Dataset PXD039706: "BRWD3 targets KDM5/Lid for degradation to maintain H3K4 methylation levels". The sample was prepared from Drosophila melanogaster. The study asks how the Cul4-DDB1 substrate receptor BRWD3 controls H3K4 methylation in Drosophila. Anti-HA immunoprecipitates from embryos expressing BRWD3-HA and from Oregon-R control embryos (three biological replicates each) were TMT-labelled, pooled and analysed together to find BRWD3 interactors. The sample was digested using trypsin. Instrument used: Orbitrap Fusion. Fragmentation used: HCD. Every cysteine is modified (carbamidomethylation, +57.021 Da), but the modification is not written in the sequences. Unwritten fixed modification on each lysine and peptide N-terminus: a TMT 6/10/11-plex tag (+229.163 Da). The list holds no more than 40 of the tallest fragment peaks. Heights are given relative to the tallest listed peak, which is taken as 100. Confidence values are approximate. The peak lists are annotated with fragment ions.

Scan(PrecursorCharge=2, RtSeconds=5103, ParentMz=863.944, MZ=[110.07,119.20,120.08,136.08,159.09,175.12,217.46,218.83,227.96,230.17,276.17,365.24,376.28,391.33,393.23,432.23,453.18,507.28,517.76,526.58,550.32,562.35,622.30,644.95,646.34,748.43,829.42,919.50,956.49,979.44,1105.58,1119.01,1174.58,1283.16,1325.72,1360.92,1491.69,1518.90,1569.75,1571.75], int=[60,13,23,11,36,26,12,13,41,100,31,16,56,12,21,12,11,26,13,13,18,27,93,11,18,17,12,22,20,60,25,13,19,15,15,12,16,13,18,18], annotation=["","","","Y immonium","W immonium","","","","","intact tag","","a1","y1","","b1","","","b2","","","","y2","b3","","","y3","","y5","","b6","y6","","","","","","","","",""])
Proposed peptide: YNDWGNWWK
Estimated probability: 99%
PTMs: only the fixed ones
Cleavages seen: 7 of 8
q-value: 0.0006
Source protein: LD23647p (Dmel\CG5787, Q9VK59)
Location: 774-782
Species: Drosophila melanogaster
Stretches of unproven order: G5-N6